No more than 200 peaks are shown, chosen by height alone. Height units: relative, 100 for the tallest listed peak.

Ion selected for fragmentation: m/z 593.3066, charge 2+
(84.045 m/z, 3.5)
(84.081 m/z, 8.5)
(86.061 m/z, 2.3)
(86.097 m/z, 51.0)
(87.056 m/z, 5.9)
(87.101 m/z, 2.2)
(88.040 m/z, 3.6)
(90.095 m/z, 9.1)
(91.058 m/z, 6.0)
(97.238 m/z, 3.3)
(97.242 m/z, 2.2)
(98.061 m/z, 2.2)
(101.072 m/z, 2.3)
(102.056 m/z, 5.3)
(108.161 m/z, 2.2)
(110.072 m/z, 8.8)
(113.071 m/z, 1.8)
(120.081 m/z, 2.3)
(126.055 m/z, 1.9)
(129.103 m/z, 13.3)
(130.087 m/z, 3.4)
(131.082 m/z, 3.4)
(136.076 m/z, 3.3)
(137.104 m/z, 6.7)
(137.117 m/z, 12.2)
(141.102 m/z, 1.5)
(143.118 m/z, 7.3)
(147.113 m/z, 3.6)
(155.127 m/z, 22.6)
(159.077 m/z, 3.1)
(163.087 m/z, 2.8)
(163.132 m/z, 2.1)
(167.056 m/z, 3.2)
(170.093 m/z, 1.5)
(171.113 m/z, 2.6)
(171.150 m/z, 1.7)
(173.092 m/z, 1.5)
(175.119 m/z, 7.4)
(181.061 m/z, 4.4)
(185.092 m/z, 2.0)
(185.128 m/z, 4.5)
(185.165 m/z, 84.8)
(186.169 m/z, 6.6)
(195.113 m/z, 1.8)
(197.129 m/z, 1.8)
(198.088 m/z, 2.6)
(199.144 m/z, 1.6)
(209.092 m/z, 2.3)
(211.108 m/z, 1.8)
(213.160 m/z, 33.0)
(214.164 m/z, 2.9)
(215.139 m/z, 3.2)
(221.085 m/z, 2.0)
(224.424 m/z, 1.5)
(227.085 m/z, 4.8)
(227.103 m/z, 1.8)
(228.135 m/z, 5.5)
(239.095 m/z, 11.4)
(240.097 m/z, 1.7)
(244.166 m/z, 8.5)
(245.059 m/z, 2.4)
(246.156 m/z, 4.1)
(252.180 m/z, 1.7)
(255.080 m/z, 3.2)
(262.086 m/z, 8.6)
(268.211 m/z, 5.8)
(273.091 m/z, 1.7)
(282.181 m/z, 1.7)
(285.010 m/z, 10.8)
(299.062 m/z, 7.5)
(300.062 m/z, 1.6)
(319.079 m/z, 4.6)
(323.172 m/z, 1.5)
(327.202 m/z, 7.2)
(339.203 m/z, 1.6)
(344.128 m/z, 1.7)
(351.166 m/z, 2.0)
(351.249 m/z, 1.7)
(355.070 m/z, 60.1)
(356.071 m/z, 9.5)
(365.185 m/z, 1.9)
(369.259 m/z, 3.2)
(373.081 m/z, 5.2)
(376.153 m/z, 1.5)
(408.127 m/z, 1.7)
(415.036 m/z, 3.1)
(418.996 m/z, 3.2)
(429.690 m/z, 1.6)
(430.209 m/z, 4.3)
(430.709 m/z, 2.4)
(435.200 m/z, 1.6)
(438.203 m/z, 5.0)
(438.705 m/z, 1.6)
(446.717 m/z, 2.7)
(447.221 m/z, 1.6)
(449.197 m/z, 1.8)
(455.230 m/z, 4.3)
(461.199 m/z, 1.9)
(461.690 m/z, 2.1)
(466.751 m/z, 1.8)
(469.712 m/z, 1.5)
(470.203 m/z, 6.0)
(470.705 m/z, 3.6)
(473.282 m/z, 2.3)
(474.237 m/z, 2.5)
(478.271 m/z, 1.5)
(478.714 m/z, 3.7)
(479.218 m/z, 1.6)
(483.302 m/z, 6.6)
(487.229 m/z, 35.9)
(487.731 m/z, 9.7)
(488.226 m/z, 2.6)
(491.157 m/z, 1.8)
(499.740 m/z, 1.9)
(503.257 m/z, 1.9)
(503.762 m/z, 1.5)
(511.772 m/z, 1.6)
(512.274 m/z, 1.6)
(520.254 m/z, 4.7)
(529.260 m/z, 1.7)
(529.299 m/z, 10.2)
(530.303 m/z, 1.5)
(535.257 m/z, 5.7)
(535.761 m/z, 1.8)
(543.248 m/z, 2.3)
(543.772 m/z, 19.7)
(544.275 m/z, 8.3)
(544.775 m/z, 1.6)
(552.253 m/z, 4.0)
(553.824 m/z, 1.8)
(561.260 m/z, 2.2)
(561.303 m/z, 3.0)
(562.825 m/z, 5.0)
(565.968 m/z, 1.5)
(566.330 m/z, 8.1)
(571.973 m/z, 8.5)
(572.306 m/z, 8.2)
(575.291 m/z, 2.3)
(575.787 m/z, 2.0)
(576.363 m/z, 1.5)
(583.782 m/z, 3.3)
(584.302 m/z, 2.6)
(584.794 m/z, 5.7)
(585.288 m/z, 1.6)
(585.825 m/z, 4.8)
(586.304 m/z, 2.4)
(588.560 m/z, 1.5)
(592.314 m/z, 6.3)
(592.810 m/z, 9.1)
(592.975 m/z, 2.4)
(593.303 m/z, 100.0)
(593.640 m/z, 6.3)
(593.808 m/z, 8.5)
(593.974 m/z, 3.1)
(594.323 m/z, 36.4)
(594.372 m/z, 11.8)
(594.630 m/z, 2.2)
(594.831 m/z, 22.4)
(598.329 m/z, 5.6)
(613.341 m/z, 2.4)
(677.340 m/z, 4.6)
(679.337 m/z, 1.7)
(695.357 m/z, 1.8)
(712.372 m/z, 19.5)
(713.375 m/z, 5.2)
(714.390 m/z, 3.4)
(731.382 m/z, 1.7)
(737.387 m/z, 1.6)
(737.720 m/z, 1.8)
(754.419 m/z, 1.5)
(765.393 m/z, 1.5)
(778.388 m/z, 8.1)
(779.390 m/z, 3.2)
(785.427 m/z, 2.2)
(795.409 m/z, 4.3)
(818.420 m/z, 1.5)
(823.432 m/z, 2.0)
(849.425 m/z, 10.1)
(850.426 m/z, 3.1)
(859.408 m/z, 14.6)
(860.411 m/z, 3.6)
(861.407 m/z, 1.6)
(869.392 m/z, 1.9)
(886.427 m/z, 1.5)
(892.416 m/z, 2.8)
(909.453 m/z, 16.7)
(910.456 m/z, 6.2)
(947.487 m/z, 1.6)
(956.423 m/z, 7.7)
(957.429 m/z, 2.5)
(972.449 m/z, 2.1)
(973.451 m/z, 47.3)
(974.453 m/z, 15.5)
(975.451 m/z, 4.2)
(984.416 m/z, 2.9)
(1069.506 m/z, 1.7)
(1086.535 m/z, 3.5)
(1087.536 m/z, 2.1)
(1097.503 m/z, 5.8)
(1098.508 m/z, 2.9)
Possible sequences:
1. VLNM[Oxidation]NDNTLK[Label:13C(6)15N(2)], very strong
Modifications: oxidation on M4 and a heavy SILAC label on K10
Molecular formula: C42[13C]6H84N12[15N]2O18S
Calculated mass: 1184.5951 Da
Bonds covered: 9 of 9
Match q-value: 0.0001
Neutral mass: 1184.599 Da
Order taken from the database: none
Fragment matches: 155.127 y1, 268.211 y2, 369.259 y3, 483.302 y4, 598.329 y5, 712.372 y6, 859.408 y7, 430.209 y7^2+, 973.451 y8, 487.229 y8^2+, 1086.535 y9, 543.772 y9^2+, 213.160 b2, 327.202 b3, 474.237 b4, 137.117 y1-H2O, 351.249 y3-H2O, 795.409 y7-CH4SO, 909.453 y8-CH4SO, 956.423 y8-NH3, 455.230 y8-CH4SO^2+, 478.714 y8-NH3^2+, 1069.506 y9-NH3, 511.772 y9-CH4SO^2+, 535.257 y9-NH3^2+, 185.165 a2, 561.303 precursor-CH4SO^2+, 584.302 precursor-H2O^2+, 584.794 precursor-NH3^2+, 593.303 precursor^2+, 197.129 TL-H2O internal, 215.139 TL internal, 228.135 LN internal, 262.086 NM[Oxidation] internal, 491.157 NM[Oxidation]ND internal, 86.097 imm L/I, 87.056 imm N, 88.040 imm D, 87.101 imm L/I isotope, 186.169 a2 isotope, 214.164 b2 isotope, 430.709 y7^2+ isotope, 479.218 y8-NH3^2+ isotope, 487.731 y8^2+ isotope, 512.274 y9-CH4SO^2+ isotope, 535.761 y9-NH3^2+ isotope, 544.275 y9^2+ isotope, 544.775 y9^2+ 2nd isotope, 593.808 precursor^2+ isotope, 713.375 y6 isotope, 860.411 y7 isotope, 861.407 y7 2nd isotope, 910.456 y8-CH4SO isotope, 957.429 y8-NH3 isotope, 974.453 y8 isotope, 975.451 y8 2nd isotope, 1087.536 y9 isotope

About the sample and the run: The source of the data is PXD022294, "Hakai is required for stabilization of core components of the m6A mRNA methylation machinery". This one is from Drosophila melanogaster. The sample: strain: S2R+; material: cells; silac mix: Hakai knockdown (heavy) vs lacZ control knockdown (light), forward. Digestion enzyme: trypsin. These are HCD spectra acquired on Q Exactive Plus.